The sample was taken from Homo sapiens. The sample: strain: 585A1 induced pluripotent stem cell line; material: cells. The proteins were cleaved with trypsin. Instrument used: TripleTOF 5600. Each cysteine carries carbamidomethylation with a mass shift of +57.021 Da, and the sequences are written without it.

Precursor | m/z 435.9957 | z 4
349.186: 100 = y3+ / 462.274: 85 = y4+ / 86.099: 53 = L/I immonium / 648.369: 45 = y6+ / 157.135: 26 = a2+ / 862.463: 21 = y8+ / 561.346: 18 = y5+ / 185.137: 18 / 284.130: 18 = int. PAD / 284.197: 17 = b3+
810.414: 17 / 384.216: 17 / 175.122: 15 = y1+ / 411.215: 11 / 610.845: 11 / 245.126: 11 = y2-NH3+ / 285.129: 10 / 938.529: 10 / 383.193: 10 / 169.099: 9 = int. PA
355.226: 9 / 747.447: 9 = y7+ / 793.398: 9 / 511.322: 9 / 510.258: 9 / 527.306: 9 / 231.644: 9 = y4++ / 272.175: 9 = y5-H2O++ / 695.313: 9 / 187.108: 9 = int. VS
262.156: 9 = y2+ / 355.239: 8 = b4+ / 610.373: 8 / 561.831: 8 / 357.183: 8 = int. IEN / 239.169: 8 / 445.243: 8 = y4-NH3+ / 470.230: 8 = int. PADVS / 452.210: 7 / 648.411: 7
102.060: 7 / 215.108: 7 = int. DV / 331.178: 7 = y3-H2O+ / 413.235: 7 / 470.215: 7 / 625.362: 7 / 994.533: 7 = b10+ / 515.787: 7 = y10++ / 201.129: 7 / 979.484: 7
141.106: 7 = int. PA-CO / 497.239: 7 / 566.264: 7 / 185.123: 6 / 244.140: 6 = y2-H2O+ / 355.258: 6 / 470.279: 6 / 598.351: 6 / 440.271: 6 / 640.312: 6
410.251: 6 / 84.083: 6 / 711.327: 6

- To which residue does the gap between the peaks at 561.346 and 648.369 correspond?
  The gap amounts to 87.023; the matching residue is serine (S) at residue mass 87.032.

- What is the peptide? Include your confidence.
  AIVAIENPADVSVISSR
Estimated probability: 0.99

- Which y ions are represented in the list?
  y1, y2, y3, y4, y5, y6, y7, y8 and y10.

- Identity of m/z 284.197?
  The peak at m/z 284.197 comes from b3+, that is, the first 3 residues (AIV), charge 1+.

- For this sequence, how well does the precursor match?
  Compared with the calculated m/z (435.9927), the error amounts to +6.8 ppm.